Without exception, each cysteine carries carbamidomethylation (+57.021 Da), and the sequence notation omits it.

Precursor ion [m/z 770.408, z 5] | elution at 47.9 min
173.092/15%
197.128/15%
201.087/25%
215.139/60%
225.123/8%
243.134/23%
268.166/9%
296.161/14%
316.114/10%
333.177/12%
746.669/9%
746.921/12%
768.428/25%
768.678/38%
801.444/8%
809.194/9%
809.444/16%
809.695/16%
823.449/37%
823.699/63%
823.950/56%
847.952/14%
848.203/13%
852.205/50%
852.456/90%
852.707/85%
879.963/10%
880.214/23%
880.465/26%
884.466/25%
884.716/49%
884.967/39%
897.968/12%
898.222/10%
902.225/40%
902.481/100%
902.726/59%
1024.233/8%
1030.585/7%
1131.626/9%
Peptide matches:
- ELAEDGYSGVEVRVTPSRTEIIIMATKTQQVLGEK, probability 0.60
Precursor neutral mass: 3847.004 Da
Fragment annotation:
m/z 215.14: a2
m/z 225.12: b2-H2O
m/z 243.13: b2
m/z 296.16: b3-H2O
m/z 316.11: internal AED
m/z 333.18: y3
m/z 801.44: y7
m/z 902.48: y8
m/z 1024.23: y28³⁺
m/z 1030.59: y9
m/z 1131.63: y10

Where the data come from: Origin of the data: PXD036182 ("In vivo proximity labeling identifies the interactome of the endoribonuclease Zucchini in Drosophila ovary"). Organism: Drosophila melanogaster. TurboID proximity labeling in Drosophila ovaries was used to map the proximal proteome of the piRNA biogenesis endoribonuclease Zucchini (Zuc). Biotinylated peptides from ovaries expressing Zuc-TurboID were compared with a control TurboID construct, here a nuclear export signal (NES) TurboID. Recorded for this sample: material: ovary; extract: streptavidin-enriched biotinylated peptides. Protease used: trypsin. The spectra come from Orbitrap Eclipse, and fragmentation was by HCD.